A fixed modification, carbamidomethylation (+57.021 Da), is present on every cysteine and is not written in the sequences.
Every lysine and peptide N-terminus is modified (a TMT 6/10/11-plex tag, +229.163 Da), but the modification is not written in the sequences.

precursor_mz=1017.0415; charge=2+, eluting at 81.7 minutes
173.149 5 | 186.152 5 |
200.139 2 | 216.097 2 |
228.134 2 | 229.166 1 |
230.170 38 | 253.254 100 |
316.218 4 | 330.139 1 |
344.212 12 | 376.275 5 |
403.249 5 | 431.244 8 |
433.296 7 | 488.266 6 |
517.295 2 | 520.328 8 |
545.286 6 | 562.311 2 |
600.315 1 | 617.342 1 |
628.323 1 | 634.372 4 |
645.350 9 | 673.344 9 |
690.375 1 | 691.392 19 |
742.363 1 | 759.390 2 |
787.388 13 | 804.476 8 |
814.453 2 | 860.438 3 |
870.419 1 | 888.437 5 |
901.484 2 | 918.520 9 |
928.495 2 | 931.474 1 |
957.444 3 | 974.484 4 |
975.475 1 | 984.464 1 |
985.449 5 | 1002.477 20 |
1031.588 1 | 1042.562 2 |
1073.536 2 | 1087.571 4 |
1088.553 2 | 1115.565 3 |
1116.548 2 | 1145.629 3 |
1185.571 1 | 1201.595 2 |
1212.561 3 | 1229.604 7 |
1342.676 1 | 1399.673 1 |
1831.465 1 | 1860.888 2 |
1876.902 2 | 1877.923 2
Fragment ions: y1+ at 376.275, y5+ at 918.520, b1+ at 344.212, b2+ at 431.244, b4+ at 645.350, b5+ at 759.390, b7+ at 1002.477, b8+ at 1115.565, b4-NH3+ at 628.323, b5-NH3+ at 742.363, b7-H2O+ at 984.464, b7-NH3+ at 985.449, a1+ at 316.218, a2+ at 403.249, a7+ at 974.484, intact tag at 230.170
ID: NSVDNDQIRDDRK, probable, 95%
PTMs: only the fixed ones | Error: -0.9 ppm | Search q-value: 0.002 | Neutral mass: 2032.068 Da

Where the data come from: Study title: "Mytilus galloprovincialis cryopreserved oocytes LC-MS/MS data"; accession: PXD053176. Sample source (organism): Mytilus galloprovincialis. Sample details: material: oocytes; multiplexed conditions: seawater control, DMSO 1.5 M, ethylene glycol 1.5 M, each cryoprotectant with flash freezing or monitored slow freezing; fraction: 5. Enzyme: trypsin. Mass spectrometer: LTQ Orbitrap Elite.